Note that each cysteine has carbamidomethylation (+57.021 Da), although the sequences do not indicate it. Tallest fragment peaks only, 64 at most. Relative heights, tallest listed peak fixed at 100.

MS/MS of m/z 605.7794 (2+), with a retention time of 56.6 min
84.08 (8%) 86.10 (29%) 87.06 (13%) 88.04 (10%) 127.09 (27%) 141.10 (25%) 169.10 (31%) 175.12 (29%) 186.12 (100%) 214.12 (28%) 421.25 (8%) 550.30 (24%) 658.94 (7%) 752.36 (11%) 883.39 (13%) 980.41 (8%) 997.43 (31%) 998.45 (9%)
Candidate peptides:
1) NVNMSDEFVR [confident, 99%]
PTMs: none
Formula: C50H79N15O18S
Precursor mass error: -0.5 ppm
Matched intensity: 67%
Protein match: DUF885 domain-containing protein (RSA3_16050, A0A147F3Y1)
Measured neutral mass: 1209.544 Da
Peak identities:
| m/z | ion |
|---|---|
| 186.12 | a2 |
| 997.43 | y8 |
| 175.12 | y1 |
| 214.12 | b2 |
| 550.30 | y4 |
| 87.06 | a1 |
| 883.39 | y7 |
| 752.36 | y6 |
| 88.04 | imm. D |
| 421.25 | y3 |
| 980.41 | y8-NH3 |

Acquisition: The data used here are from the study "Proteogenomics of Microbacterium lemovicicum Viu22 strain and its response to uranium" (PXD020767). The sample material stems from Microbacterium sp. LEw-1055. Sample details: strain: Viu22. enzyme=trypsin. The mass spectrometer was Q Exactive HF.